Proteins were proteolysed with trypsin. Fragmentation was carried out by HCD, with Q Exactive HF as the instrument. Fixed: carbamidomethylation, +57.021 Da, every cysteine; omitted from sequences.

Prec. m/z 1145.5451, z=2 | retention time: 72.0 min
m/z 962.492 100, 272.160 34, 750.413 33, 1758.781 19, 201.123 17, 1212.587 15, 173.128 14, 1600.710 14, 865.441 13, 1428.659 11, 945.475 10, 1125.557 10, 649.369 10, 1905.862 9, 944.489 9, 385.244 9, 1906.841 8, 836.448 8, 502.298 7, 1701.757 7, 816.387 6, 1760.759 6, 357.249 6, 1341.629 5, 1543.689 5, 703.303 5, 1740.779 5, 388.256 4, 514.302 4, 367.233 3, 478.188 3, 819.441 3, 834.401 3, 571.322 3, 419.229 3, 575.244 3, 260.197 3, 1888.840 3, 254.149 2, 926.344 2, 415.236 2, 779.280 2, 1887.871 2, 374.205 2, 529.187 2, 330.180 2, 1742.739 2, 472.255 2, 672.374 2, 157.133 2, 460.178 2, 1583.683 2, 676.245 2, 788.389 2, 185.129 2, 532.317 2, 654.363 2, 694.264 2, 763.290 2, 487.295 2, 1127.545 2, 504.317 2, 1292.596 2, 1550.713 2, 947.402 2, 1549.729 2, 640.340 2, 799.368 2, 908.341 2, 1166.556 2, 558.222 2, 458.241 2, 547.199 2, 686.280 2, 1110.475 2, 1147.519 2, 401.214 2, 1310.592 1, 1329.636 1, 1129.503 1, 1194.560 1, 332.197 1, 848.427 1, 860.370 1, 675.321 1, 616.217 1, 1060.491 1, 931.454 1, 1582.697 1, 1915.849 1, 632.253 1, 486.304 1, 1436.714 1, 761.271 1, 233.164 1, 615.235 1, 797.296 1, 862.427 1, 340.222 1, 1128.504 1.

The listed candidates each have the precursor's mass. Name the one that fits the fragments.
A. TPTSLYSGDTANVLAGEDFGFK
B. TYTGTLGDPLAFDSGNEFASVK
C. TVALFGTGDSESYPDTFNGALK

The peptide is TVALFGTGDSESYPDTFNGALK (C). b and y ion matches: 1 for A, 0 for B and 21 for C.

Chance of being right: 0.99
Fragment annotation: {"157.133": "int(AL-CO)", "173.128": "a2", "185.129": "int(AL)", "201.123": "b2", "254.149": "b3-H2O", "260.197": "y2", "272.160": "b3", "332.197": "int(ALF)", "357.249": "a4", "367.233": "b4-H2O", "385.244": "b4", "388.256": "y4", "419.229": "int(LFGT)", "502.298": "y5", "504.317": "a5", "514.302": "b5-H2O", "532.317": "b5", "571.322": "b6-H2O", "575.244": "int(PDTFN)", "649.369": "y6", "672.374": "b7-H2O", "750.413": "y7", "862.427": "b9", "865.441": "y8", "931.454": "b10-H2O", "944.489": "y9-H2O", "945.475": "y9-NH3", "962.492": "y9", "1060.491": "b11-H2O", "1125.557": "y10", "1147.519": "b12-H2O", "1212.587": "y11", "1310.592": "b13-H2O", "1341.629": "y12", "1428.659": "y13", "1543.689": "y14", "1582.697": "y15-H2O", "1583.683": "y15-NH3", "1600.710": "y15", "1701.757": "y16", "1740.779": "y17-H2O", "1758.781": "y17", "1905.862": "y18"}